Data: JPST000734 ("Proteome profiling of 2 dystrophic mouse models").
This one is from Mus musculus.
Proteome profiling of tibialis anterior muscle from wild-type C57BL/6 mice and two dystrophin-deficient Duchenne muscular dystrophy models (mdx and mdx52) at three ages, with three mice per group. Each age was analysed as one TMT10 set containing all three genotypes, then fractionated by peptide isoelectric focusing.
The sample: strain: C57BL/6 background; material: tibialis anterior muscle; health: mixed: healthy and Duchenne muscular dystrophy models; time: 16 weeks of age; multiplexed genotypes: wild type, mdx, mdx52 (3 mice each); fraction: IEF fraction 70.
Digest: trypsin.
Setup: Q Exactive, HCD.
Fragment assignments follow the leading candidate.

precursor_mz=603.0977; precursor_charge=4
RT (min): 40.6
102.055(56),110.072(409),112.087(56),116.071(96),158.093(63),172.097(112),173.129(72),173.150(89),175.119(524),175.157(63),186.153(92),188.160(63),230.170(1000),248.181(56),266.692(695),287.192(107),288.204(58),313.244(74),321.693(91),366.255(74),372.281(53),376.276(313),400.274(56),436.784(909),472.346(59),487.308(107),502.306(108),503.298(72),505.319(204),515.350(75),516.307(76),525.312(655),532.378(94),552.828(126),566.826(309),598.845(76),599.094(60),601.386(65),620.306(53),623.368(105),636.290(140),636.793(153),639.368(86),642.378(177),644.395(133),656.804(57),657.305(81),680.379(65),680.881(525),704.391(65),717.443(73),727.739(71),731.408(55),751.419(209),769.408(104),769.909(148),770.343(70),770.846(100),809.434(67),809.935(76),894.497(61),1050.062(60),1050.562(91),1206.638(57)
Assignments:
E immonium: 102.055
R-NH3 immonium: 112.087
y1-NH3: 158.093
y1: 175.119
cleaved tag: 230.170
y2²⁺: 266.692
b1: 287.192
a2: 372.281
b2: 400.274
b4²⁺: 436.784
EK[+229.1629] internal: 487.308
b5²⁺: 502.306
y2-NH3: 515.350
y7-H2O²⁺: 516.307
y7²⁺: 525.312
y2: 532.378
b6²⁺: 566.826
precursor-NH3⁴⁺: 598.845
precursor-NH3⁴⁺+i: 599.094
b7²⁺: 623.368
y9²⁺: 639.368
y3-NH3: 644.395
b8²⁺: 680.881
b9²⁺: 731.408
y11²⁺: 769.408
y11²⁺+i: 769.909
b11-H2O²⁺: 809.434
b11-H2O²⁺+i: 809.935
Ranking:
#1 [+229.1629]-GLK[+229.1629]DMELDTSSIEK[+229.1629]R	high, 99%
Formula: C95[13C]12H184N23[15N]3O33S
Calculated monoisotopic mass: 2408.3553 Da
Precursor error: +2.6 ppm
Matched intensity: 63%
Bonds covered: 10 of 14
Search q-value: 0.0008
From protein: Ryanodine receptor 1 (Ryr1, E9PZQ0)
Position in protein: 2941-2955
Protein's organism: Mus musculus
Measured neutral mass: 2408.362 Da
Order taken from the database: K3-D4, S10-E13